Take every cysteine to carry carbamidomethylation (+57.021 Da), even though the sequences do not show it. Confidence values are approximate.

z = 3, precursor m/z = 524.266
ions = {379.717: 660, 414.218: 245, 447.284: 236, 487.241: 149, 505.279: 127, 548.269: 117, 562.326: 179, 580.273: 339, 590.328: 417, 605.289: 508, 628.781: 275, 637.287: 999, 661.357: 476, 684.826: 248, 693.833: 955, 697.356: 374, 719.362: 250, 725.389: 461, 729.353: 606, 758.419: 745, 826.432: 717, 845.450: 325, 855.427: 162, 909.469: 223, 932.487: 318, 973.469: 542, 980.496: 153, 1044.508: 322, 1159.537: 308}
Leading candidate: LALNDAM[Oxidation]TYDKATK
Match confidence: confident
Alternative assignments: none
PTMs: oxidation on M7 | Chemical formula: C67H111N17O24S | Monoisotopic mass: 1569.7709 Da | Intensity explained: 64% | Bonds covered: 9 of 13 | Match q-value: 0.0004
Ion assignments:
- 562.326: y5+
- 725.389: y6+
- 826.432: y7+
- 973.469: y8+
- 487.241: y8++
- 1044.508: y9+
- 1159.537: y10+
- 580.273: y10++
- 637.287: y11++
- 693.833: y12++
- 729.353: y13++
- 909.469: y8-CH4SO+
- 548.269: y10-CH4SO++
- 605.289: y11-CH4SO++
- 628.781: y11-NH3++
- 684.826: y12-H2O++
- 697.356: y13-CH4SO++

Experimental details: This one is from Arabidopsis thaliana. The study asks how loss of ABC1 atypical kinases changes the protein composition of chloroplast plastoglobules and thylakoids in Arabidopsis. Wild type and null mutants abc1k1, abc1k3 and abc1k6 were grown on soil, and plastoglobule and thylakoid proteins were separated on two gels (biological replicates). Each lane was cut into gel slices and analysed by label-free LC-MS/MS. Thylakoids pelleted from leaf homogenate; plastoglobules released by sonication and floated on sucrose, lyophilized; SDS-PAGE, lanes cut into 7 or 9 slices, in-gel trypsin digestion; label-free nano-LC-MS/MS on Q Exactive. Conditions of this sample: strain: Col-0; time: 2.5 weeks growth; medium: soil, 16 hour photoperiod. Peptides were generated by digestion with trypsin. Instrument | Q Exactive.